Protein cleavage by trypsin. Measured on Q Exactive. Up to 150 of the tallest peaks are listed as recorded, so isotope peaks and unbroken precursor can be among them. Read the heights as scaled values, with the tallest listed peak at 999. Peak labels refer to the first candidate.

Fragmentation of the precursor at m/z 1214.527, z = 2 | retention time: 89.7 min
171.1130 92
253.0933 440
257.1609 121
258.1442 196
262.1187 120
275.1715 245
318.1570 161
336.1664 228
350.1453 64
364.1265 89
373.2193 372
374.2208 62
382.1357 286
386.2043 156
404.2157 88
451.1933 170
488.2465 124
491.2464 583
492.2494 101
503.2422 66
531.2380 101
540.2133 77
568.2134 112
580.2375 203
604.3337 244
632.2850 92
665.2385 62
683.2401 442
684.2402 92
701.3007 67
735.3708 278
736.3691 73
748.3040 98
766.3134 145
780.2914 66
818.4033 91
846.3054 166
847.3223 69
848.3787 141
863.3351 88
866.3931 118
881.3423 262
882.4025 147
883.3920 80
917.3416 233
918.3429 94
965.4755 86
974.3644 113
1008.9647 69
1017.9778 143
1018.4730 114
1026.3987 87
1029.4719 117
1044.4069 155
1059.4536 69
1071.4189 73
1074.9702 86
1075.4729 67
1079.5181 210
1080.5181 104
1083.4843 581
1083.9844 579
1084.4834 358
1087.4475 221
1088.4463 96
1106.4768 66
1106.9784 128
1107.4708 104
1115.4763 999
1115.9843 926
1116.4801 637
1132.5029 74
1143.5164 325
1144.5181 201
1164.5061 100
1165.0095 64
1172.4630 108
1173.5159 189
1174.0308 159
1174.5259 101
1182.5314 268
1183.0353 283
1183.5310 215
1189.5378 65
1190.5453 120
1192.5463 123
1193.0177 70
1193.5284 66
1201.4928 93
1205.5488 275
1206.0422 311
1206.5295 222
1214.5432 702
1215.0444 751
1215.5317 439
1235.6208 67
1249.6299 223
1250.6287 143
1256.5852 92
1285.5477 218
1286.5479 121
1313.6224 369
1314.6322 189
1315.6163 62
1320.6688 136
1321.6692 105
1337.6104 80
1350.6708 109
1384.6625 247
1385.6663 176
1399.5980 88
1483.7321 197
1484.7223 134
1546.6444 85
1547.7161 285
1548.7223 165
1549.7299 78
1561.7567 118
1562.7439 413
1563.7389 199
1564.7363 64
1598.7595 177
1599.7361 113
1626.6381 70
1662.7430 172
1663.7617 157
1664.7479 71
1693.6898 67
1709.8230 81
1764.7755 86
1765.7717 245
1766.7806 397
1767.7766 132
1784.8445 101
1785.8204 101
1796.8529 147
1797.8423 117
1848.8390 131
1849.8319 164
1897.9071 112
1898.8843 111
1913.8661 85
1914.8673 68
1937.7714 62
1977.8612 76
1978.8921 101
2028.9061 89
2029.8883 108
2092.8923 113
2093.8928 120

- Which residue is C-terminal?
  Lysine [K].

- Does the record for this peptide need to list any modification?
  Yes, it bears oxidation on M14.

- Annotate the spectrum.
  275.1715	y2 +QK
404.2157	y3 +E
491.2464	y4 +S
604.3337	y5 +L
735.3708	y6 +M
882.4025	y7 +M(+15.99)
1029.4719	y8 +F
1143.5164	y9 +N
1256.5852	y10 +I
1313.6224	y11 +G
1384.6625	y12 +A
1547.7161	y13 +Y
1662.7430	y14 +D
1848.8390	y15 +W
1977.8612	y16 +E
2092.8923	y17 +D
1115.4763	y18^2 +H
336.1664	b3 +TPH
451.1933	b4 +D
580.2375	b5 +E
766.3134	b6 +W
881.3423	b7 +D
1044.4069	b8 +Y
1172.4630	b10 +AG
1285.5477	b11 +I
1399.5980	b12 +N
1546.6444	b13 +F
1693.6898	b14 +M(+15.99)
257.1609	y2-H2O
258.1442	y2-NH3
386.2043	y3-H2O
818.4033	y7-CH4SO
965.4755	y8-CH4SO
1079.5181	y9-CH4SO
1249.6299	y11-CH4SO
1320.6688	y12-CH4SO
1483.7321	y13-CH4SO
1598.7595	y14-CH4SO
1913.8661	y16-CH4SO
2028.9061	y17-CH4SO
1083.4843	y18-CH4SO^2
1106.4768	y18-H2O^2
1106.9784	y18-NH3^2
318.1570	b3-H2O
748.3040	b6-H2O
863.3351	b7-H2O
1026.3987	b8-H2O
171.1130	a2
1182.5314	p-CH4SO^2
253.0933	internal-HD
262.1187	internal-NF
350.1453	internal-PHD
364.1265	internal-HDE-H2O
382.1357	internal-HDE
568.2134	internal-HDEW
780.2914	internal-PHDEWD
492.2494	y4 isotope
736.3691	y6 isotope
1080.5181	y9-CH4SO isotope
1083.9844	y18-CH4SO^2 isotope
1084.4834	y18-CH4SO^2 2nd isotope
1107.4708	y18-NH3^2 isotope
1115.9843	y18^2 isotope
1116.4801	y18^2 2nd isotope
1144.5181	y9 isotope
1183.0353	p-CH4SO^2 isotope
1183.5310	p-CH4SO^2 2nd isotope
1250.6287	y11-CH4SO isotope
1286.5479	b11 isotope
1314.6322	y11 isotope
1321.6692	y12-CH4SO isotope
1385.6663	y12 isotope
1548.7223	y13 isotope
1549.7299	y13 2nd isotope
1849.8319	y15 isotope
1914.8673	y16-CH4SO isotope
2093.8928	y17 isotope

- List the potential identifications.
  TPHDEWDYAGINFM(+15.99)MLSEQK
Match probability: 0.99

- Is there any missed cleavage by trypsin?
  None.